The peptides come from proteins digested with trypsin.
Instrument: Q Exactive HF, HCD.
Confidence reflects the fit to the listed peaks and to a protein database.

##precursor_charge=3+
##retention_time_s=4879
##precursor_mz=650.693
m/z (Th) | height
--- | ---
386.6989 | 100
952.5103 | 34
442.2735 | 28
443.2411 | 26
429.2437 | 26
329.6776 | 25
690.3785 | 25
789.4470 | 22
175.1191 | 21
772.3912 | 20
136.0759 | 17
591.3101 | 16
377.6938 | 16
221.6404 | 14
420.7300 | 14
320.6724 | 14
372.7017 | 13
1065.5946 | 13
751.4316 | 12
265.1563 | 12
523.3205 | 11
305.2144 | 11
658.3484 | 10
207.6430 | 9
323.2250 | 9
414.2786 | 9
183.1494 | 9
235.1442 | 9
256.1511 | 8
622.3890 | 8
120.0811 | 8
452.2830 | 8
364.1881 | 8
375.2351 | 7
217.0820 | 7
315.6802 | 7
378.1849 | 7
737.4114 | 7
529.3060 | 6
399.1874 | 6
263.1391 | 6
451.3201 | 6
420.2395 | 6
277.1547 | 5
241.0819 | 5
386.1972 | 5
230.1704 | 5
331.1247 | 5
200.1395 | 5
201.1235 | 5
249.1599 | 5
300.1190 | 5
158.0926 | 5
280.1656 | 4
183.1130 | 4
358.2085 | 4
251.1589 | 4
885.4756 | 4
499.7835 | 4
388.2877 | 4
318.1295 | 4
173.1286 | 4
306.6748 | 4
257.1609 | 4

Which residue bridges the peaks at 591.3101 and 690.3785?
The separation is 99.0684, consistent with valine (V) at residue mass 99.0684.

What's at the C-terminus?
Arginine [R].

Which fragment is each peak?
y(1) at 175.1191, y(3) at 375.2351, y(5) at 591.3101, y(6) at 690.3785, y(7) at 789.4470, y(8) at 952.5103, y(9) at 1065.5946, b(1) at 442.2735, b(1)(2+) at 221.6404, b(2) at 529.3060, b(2)(2+) at 265.1563, b(3) at 658.3484, b(3)(2+) at 329.6776, b(4) at 772.3912, b(4)(2+) at 386.6989, b(5) at 885.4756, b(5)(2+) at 443.2411, b(6)(2+) at 499.7835, y(1)-NH3 at 158.0926, y(2)-NH3 at 257.1609, y(3)-NH3 at 358.2085, b(2)-H2O(2+) at 256.1511, b(3)-H2O(2+) at 320.6724, b(4)-H2O(2+) at 377.6938, b(4)-NH3(2+) at 378.1849, a(1) at 414.2786, int(TV-CO) at 173.1286, int(TV-H2O) at 183.1130, int(TV) at 201.1235, int(SE) at 217.0820, int(YV-CO) at 235.1442, int(LY-CO) at 249.1599, int(YV) at 263.1391, int(LY) at 277.1547, int(SET-H2O) at 300.1190, int(SET) at 318.1295, int(SEN) at 331.1247, immonium Y at 136.0759, whole tag at 305.2144

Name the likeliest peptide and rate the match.
[TMTpro]-HSENILYVVSETVR (prob. 99%)

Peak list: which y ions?
y1, y3, y5, y6, y7, y8 and y9.

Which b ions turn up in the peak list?
b1, b2, b3, b4, b5 and b6.

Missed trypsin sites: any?
No, none.

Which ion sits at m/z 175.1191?
That's y(1) at m/z 175.1191, in other words the last residue (R), charge 1+.